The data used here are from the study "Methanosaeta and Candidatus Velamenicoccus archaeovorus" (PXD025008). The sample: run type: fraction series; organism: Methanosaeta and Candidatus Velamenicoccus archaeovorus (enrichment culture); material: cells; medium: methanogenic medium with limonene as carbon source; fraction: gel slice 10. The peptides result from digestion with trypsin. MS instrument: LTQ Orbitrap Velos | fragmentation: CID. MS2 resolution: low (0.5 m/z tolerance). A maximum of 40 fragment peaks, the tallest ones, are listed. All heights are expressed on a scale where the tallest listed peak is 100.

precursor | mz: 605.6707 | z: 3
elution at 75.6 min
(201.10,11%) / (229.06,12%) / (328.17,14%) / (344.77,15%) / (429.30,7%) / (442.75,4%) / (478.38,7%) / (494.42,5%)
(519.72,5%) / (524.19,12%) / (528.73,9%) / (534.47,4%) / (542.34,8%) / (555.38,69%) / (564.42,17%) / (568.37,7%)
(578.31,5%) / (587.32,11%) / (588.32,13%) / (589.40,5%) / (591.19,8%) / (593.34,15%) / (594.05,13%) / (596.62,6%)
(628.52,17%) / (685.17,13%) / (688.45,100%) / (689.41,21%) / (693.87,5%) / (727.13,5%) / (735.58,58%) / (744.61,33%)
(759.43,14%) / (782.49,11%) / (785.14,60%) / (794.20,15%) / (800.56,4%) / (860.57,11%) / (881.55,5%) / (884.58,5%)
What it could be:
#1 DLVTIAAEAATAPGFLVR (prob. 99%)
Formula: C82H135N21O25
Calculated mass: 1813.9938 Da
Matched intensity: 79%
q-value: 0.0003
Measured neutral mass: 1813.990 Da
Residues the ladder does not order: D1-L2, A6-A9, P13-G14, F15-R18
Fragment matches: [(534.47, "y4"), (688.45, "y6"), (344.77, "y6 2+"), (759.43, "y7"), (860.57, "y8"), (693.87, "y14 2+"), (744.61, "y15 2+"), (794.20, "y16 2+"), (229.06, "b2"), (328.17, "b3"), (429.30, "b4"), (542.34, "b5"), (884.58, "b9"), (442.75, "b9 2+"), (478.38, "b10 2+"), (528.73, "b11 2+"), (564.42, "b12 2+"), (628.52, "y13-H2O 2+"), (735.58, "y15-H2O 2+"), (785.14, "y16-H2O 2+"), (519.72, "b11-H2O 2+"), (555.38, "b12-H2O 2+"), (201.10, "a2"), (689.41, "y6 isotope")]